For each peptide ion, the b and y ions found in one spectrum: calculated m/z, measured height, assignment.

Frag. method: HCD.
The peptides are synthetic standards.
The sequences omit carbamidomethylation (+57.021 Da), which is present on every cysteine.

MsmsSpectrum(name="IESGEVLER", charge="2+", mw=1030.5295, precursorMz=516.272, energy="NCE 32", ms2={175.119: (0.090, "y1"), 243.134: (0.260, "b2"), 304.162: (0.030, "y2"), 330.166: (0.020, "b3"), 417.246: (0.080, "y3"), 516.314: (0.100, "y4"), 615.298: (0.020, "b6"), 645.357: (0.050, "y5"), 702.378: (0.140, "y6"), 789.410: (1.000, "y7"), 918.453: (0.350, "y8")})

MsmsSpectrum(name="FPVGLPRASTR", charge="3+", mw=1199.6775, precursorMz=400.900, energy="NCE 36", ms2={175.119: (0.180, "y1"), 245.128: (0.040, "b2"), 276.167: (0.010, "y2"), 344.197: (0.140, "b3"), 363.199: (0.030, "y3"), 400.741: (0.030, "y7++"), 429.251: (0.860, "y8++"), 434.236: (0.100, "y4"), 478.785: (1.000, "y9++"), 527.312: (0.340, "y10++"), 687.390: (0.030, "y6"), 800.474: (0.040, "y7")})

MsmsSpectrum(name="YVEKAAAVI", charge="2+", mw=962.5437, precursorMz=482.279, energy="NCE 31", ms2={132.102: (1.000, "y1"), 231.170: (0.190, "y2"), 263.139: (0.240, "b2"), 331.679: (0.020, "b6++"), 367.198: (0.070, "b7++"), 392.182: (0.090, "b3"), 520.277: (0.060, "b4"), 572.377: (0.050, "y6"), 591.314: (0.150, "b5"), 662.351: (0.260, "b6"), 701.419: (0.260, "y7"), 733.388: (0.920, "b7"), 800.488: (0.050, "y8"), 832.456: (0.230, "b8")})

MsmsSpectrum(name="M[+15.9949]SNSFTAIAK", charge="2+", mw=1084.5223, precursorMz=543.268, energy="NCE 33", ms2={147.113: (1.000, "y1"), 218.150: (0.950, "y2"), 235.075: (0.460, "b2"), 331.234: (0.310, "y3"), 349.118: (0.130, "b3"), 402.271: (0.370, "y4"), 503.319: (0.660, "y5"), 650.387: (0.420, "y6"), 737.419: (0.500, "y7"), 851.462: (0.410, "y8"), 938.494: (0.240, "y9")})

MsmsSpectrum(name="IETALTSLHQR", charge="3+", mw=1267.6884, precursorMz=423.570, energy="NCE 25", ms2={175.119: (0.060, "y1"), 220.622: (0.030, "y3++"), 243.134: (0.470, "b2"), 277.164: (0.020, "y4++"), 303.178: (0.130, "y2"), 320.680: (0.060, "y5++"), 344.182: (0.030, "b3"), 371.204: (0.210, "y6++"), 415.219: (0.030, "b4"), 427.746: (0.410, "y7++"), 440.236: (0.230, "y3"), 463.264: (0.250, "y8++"), 513.788: (1.000, "y9++"), 553.320: (0.100, "y4"), 578.309: (0.340, "y10++"), 640.353: (0.270, "y5"), 741.400: (0.380, "y6"), 854.484: (0.140, "y7"), 925.521: (0.040, "y8")})

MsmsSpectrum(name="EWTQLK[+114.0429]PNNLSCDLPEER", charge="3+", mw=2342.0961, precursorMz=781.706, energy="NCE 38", ms2={175.119: (0.420, "y1"), 265.632: (0.050, "y4++"), 304.162: (0.420, "y2"), 316.129: (0.120, "b2"), 433.204: (0.060, "y3"), 530.257: (0.940, "y4"), 643.341: (1.000, "y5"), 658.320: (0.050, "b5"), 758.368: (0.240, "y6"), 918.399: (0.360, "y7"), 1005.431: (0.910, "y8"), 1118.515: (0.200, "y9"), 1232.558: (0.120, "y10"), 1346.600: (0.090, "y11"), 1443.653: (0.380, "y12")})

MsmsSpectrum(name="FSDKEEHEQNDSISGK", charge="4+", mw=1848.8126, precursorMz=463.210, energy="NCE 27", ms2={146.087: (0.030, "y3++"), 147.113: (0.140, "y1"), 202.629: (0.050, "y4++"), 204.134: (0.190, "y2"), 235.108: (0.050, "b2"), 246.145: (0.020, "y5++"), 291.166: (1.000, "y3"), 350.135: (0.020, "b3"), 377.496: (0.010, "b9+++"), 404.250: (0.360, "y4"), 415.511: (0.030, "b10+++"), 437.190: (0.030, "b7++"), 453.853: (0.120, "b11+++"), 478.230: (0.010, "b4"), 482.864: (0.060, "b12+++"), 491.282: (0.210, "y5"), 501.712: (0.030, "b8++"), 565.741: (0.160, "b9++"), 568.255: (0.050, "y15+++"), 606.309: (0.030, "y6"), 622.763: (0.270, "b10++"), 680.276: (0.410, "b11++"), 723.792: (0.330, "b12++"), 736.315: (0.010, "b6"), 873.374: (0.020, "b7"), 1002.416: (0.020, "b8")})

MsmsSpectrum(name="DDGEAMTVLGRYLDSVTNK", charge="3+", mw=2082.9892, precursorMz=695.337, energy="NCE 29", ms2={147.113: (0.231, "y1"), 231.061: (0.359, "b2"), 261.156: (0.103, "y2"), 288.083: (0.256, "b3"), 362.203: (0.141, "y3"), 417.125: (0.141, "b4"), 488.162: (0.090, "b5"), 548.304: (0.179, "y5"), 576.804: (0.179, "y10++"), 619.203: (0.038, "b6"), 633.346: (0.192, "y11++"), 663.331: (0.103, "y6"), 682.880: (0.192, "y12++"), 733.404: (0.641, "y13++"), 776.415: (0.038, "y7"), 798.924: (0.795, "y14++"), 834.443: (1.000, "y15++"), 898.964: (0.167, "y16++"), 927.475: (0.487, "y17++")})

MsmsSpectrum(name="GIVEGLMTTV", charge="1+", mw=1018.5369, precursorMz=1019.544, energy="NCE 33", ms2={171.113: (0.500, "b2"), 219.134: (0.460, "y2"), 270.181: (0.700, "b3"), 320.182: (0.180, "y3"), 399.224: (0.620, "b4"), 451.222: (0.100, "y4"), 456.245: (1.000, "b5"), 569.329: (0.800, "b6"), 700.370: (0.110, "b7"), 801.417: (0.080, "b8")})